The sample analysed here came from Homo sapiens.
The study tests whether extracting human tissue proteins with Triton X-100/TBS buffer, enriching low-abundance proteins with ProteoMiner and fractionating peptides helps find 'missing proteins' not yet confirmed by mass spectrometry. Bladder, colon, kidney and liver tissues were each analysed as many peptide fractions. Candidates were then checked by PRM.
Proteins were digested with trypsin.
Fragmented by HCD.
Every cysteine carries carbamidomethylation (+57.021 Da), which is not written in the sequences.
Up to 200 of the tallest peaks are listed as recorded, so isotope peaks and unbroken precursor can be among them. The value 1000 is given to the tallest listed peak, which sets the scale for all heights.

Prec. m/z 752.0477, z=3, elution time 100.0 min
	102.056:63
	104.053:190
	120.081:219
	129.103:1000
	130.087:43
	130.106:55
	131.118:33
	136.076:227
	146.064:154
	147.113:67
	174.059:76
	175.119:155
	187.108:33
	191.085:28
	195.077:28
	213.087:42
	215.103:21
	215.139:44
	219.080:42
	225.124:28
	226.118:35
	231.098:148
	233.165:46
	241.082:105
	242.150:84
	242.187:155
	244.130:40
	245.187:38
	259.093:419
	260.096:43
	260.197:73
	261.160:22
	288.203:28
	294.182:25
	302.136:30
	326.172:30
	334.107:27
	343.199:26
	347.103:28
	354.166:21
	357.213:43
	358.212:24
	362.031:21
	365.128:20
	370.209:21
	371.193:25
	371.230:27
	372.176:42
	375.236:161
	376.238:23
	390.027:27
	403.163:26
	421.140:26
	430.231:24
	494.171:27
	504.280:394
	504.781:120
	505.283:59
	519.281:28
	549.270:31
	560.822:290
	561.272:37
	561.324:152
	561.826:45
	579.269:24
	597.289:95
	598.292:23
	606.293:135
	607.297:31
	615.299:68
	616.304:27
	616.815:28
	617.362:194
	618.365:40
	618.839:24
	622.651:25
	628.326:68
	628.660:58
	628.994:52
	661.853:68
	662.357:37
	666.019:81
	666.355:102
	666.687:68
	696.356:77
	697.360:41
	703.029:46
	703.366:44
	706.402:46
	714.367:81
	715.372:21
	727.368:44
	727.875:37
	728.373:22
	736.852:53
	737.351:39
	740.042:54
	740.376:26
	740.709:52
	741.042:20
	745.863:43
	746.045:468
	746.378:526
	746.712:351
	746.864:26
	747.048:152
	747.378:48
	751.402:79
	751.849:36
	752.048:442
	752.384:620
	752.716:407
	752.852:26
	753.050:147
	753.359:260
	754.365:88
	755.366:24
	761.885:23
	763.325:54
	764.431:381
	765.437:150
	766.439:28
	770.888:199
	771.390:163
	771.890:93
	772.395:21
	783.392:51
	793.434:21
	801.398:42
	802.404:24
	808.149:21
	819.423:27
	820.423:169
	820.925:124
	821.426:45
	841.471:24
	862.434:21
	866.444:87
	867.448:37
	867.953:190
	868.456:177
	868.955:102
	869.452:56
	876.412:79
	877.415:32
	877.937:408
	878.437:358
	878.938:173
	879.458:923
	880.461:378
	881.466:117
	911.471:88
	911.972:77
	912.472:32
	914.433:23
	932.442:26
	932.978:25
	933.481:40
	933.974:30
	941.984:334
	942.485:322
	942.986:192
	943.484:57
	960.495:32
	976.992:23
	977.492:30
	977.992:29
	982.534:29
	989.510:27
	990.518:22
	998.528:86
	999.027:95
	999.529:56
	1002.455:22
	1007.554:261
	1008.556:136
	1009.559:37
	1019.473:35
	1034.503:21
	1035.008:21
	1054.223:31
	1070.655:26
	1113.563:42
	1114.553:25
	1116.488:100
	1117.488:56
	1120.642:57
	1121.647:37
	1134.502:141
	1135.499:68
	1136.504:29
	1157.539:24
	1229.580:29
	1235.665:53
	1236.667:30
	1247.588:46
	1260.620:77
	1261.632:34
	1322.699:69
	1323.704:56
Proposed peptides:
* EEIKDVSMSDLKDFLESIR, confident
Calculated monoisotopic mass: 2253.1199 Da
Matched intensity: 73%
Bond coverage: 17 of 18
Source protein: Exocyst complex component 6B (EXOC6B, Q9Y2D4)
Position in protein: 192-210
Taxon: Homo sapiens
Observed mass: 2253.121 Da
Annotated peaks: 102.056 [a1] | 104.053 [immonium M] | 120.081 [immonium F] | 175.119 [y1] | 187.108 [int VS] | 191.085 [int SM-CO] | 215.103 [int DV] | 219.080 [int SM] | 231.098 [a2] | 233.165 [int FL-CO] | 241.082 [b2-H2O] | 242.187 [int IK] | 244.130 [y4-NH3^2+] | 259.093 [b2] | 260.096 [b2 M+1] | 261.160 [int FL] | 288.203 [y2] | 302.136 [int DVS] | 334.107 [int MSD] | 343.199 [int KDV] | 354.166 [b3-H2O] | 357.213 [int IKD] | 371.230 [int EIK] | 372.176 [b3] | 375.236 [y3] | 376.238 [y3 M+1] | 421.140 [int SMSD] | 430.231 [int KDVS] | 504.280 [y4] | 505.283 [y4 M+1] | 560.822 [y9^2+] | 561.324 [y9^2+ M+1] | 561.826 [y9^2+ M+2] | 597.289 [b5-H2O] | 598.292 [b5-H2O M+1] | 615.299 [b5] | 616.304 [b5 M+1] | 617.362 [y5] | 618.365 [y5 M+1] | 628.326 [y16^3+] | 628.660 [y16^3+ M+1] | 628.994 [y16^3+ M+2] | 661.853 [y11^2+] | 662.357 [y11^2+ M+1] | 666.019 [y17^3+] | 666.355 [y17^3+ M+1] | 666.687 [y17^3+ M+2] | 696.356 [b6-H2O] | 697.360 [b6-H2O M+1] | 714.367 [b6] | 715.372 [b6 M+1] | 727.368 [y12^2+] | 727.875 [y12^2+ M+1] | 728.373 [y12^2+ M+2] | 736.852 [b13-H2O^2+] | 737.351 [b13-H2O^2+ M+1] | 745.863 [b13^2+] | 746.045 [prec-H2O^3+] | 746.378 [prec-H2O^3+ M+1] | 746.712 [prec-H2O^3+ M+2] | 747.048 [prec-H2O^3+ M+3] | 752.048 [prec^3+] | 752.384 [prec^3+ M+1] | 752.716 [prec^3+ M+2] | 753.050 [prec^3+ M+3] | 761.885 [y13-H2O^2+] | 764.431 [y6] | 765.437 [y6 M+1] | 766.439 [y6 M+2] | 770.888 [y13^2+] | 771.390 [y13^2+ M+1] | 771.890 [y13^2+ M+2] | 772.395 [y13^2+ M+3] | 783.392 [b7-H2O] | 801.398 [b7] | 802.404 [b7 M+1] | 820.423 [y14^2+] | 820.925 [y14^2+ M+1] | 821.426 [y14^2+ M+2] | 862.434 [y7-NH3] | 877.937 [y15^2+] | 878.437 [y15^2+ M+1] | 878.938 [y15^2+ M+2] | 879.458 [y7] | 880.461 [y7 M+1] | 881.466 [y7 M+2] | 914.433 [b8-H2O] | 932.442 [b8] | 932.978 [y16-H2O^2+] | 933.481 [y16-H2O^2+ M+1] | 941.984 [y16^2+] | 942.485 [y16^2+ M+1] | 942.986 [y16^2+ M+2] | 943.484 [y16^2+ M+3] | 998.528 [y17^2+] | 999.027 [y17^2+ M+1] | 999.529 [y17^2+ M+2] | 1002.455 [b9-NH3] | 1007.554 [y8] | 1008.556 [y8 M+1] | 1009.559 [y8 M+2] | 1019.473 [b9] | 1116.488 [b10-H2O] | 1117.488 [b10-H2O M+1] | 1120.642 [y9] | 1121.647 [y9 M+1] | 1134.502 [b10] | 1135.499 [b10 M+1] | 1136.504 [b10 M+2] | 1229.580 [b11-H2O] | 1235.665 [y10] | 1236.667 [y10 M+1] | 1247.588 [b11] | 1322.699 [y11] | 1323.704 [y11 M+1]